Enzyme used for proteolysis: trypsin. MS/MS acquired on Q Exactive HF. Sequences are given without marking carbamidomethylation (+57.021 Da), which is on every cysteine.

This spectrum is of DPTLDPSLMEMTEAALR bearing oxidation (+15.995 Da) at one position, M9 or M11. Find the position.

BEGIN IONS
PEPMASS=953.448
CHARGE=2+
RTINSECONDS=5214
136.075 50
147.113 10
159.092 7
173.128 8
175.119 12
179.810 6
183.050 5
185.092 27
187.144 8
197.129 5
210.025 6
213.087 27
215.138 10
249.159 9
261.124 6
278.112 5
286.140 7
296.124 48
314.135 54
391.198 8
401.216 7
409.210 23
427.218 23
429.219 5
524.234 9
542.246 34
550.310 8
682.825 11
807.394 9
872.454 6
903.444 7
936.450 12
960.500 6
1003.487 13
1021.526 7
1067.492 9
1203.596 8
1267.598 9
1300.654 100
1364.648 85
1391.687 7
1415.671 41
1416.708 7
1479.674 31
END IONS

M11 accounts for y7 at 807.394 and y8 at 936.450, which M9 cannot do. Site: M11. Peptide: DPTLDPSLMEM(ox)TEAALR.

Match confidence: 0.95
Peaks accounted for: y1 (175.119) | a2 (185.092) | TL-CO internal (187.144) | TL-H2O internal (197.129) | b2 (213.087) | TL internal (215.138) | a3 (286.140) | b3-H2O (296.124) | b3 (314.135) | b4-H2O (409.210) | b4 (427.218) | PSLM internal (429.219) | b5-H2O (524.234) | b5 (542.246) | y12++ (682.825) | y7 (807.394) | y8 (936.450) | y9-CH4SO (1003.487) | y9 (1067.492) | y11-CH4SO (1203.596) | y11 (1267.598) | y12-CH4SO (1300.654) | y12 (1364.648) | y13 (1479.674)